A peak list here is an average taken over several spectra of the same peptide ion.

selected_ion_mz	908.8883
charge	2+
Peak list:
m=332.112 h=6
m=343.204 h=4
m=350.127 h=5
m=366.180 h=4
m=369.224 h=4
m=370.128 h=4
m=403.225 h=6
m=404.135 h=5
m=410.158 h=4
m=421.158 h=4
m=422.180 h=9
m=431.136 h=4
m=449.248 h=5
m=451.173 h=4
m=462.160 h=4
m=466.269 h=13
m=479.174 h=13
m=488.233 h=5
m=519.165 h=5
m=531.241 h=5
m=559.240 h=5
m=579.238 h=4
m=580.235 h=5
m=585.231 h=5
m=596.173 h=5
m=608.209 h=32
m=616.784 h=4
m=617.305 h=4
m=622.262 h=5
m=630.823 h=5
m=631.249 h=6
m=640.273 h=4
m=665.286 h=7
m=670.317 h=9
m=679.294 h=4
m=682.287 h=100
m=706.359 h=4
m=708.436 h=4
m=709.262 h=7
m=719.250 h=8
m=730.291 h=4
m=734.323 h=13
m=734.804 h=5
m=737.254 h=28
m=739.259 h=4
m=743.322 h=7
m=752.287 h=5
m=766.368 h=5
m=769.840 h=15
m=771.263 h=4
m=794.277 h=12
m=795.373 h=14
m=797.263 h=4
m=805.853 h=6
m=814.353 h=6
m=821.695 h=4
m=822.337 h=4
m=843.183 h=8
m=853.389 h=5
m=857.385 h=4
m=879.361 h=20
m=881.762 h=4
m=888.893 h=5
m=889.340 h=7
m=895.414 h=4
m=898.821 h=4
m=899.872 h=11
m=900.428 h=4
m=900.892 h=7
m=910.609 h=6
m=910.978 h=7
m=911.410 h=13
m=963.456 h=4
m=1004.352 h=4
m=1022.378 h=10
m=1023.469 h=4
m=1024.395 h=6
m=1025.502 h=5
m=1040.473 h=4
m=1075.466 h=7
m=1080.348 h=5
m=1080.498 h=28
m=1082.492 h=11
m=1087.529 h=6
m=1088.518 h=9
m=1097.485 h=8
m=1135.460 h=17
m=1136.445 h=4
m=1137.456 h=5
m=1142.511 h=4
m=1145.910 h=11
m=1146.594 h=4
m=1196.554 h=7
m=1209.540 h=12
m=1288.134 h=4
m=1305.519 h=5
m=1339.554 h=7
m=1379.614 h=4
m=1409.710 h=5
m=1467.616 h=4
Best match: DYAEEEGIDLPYSC(+57.02)R
Probability: 99%
Runners-up: nothing close
Mods: carbamidomethylation on C14
Formula: C77H113N19O30S
Intensity explained: 48%
Backbone bonds with an ion: 10 of 14
Protein: Ferredoxin-5, chloroplastic (FDX5, P27789)
Location: 64-78
Organism: Zea mays
Residues whose order the peaks leave open: D1-Y2, I8-D9, S13-R15
Fragment ions:
  332.112 b3-H2O
  350.127 b3
  422.180 y3
  451.173 a4
  479.174 b4
  585.231 y4
  608.209 b5
  682.287 y5
  709.262 a6
  719.250 b6-H2O
  734.323 y12++
  737.254 b6
  769.840 y13++
  794.277 b7
  795.373 y6
  889.340 b8-H2O
  899.872 precursor-H2O++
  1004.352 b9-H2O
  1022.378 b9
  1023.469 y8
  1080.498 y9
  1135.460 b10
  1136.445 b10 iso1
  1137.456 b10 iso2
  1209.540 y10
  1467.616 y12

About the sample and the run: Taxon: Zea mays. The technique used to fragment the peptides was CID.